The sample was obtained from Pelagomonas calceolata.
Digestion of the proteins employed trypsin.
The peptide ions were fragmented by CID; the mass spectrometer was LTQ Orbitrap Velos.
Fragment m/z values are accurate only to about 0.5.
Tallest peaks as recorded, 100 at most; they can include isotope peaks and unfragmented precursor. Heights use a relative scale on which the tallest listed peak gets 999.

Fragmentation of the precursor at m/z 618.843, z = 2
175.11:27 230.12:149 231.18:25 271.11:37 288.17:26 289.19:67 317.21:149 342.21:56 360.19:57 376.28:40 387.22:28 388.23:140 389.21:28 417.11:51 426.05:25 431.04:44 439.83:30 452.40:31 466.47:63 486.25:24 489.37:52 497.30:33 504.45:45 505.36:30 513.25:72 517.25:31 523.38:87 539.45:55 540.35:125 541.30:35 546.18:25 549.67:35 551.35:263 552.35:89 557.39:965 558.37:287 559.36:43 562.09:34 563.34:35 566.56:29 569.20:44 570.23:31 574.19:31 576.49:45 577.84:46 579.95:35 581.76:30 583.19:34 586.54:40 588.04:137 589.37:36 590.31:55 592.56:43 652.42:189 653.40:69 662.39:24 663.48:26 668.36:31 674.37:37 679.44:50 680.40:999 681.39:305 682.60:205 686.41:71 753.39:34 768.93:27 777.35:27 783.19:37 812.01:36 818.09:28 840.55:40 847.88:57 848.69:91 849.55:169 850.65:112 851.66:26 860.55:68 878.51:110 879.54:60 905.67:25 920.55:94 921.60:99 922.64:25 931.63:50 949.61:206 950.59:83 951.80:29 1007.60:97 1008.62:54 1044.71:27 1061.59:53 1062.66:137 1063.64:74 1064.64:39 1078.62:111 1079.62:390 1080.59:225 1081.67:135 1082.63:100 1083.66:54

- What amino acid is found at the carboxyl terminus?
  Residue: arginine (R).

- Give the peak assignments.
  - 680.40: b4
- 557.39: y5
- 681.39: b4 isotope
- 558.37: y5 isotope
- 551.35: b3
- 949.61: b7
- 652.42: a4
- 849.55: y7
- 317.21: b1
- 388.23: b2
- 1062.66: b8
- 540.35: y5-NH3
- 850.65: y7 isotope
- 878.51: b6
- 920.55: y8
- 552.35: b3 isotope
- 523.38: a3
- 950.59: b7 isotope
- 1063.64: b8 isotope
- 686.41: y6
- 860.55: b6-H2O
- 289.19: a1
- 879.54: b6 isotope
- 539.45: y5-H2O
- 931.63: b7-H2O
- 541.30: y5-NH3 isotope
- 389.21: b2 isotope
- 175.11: y1
- 288.17: y2
- 662.39: b4-H2O

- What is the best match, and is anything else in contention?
  (tmt)-SAYEPTALR (firm, 99%)

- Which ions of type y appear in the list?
  y1, y2, y5, y6, y7 and y8.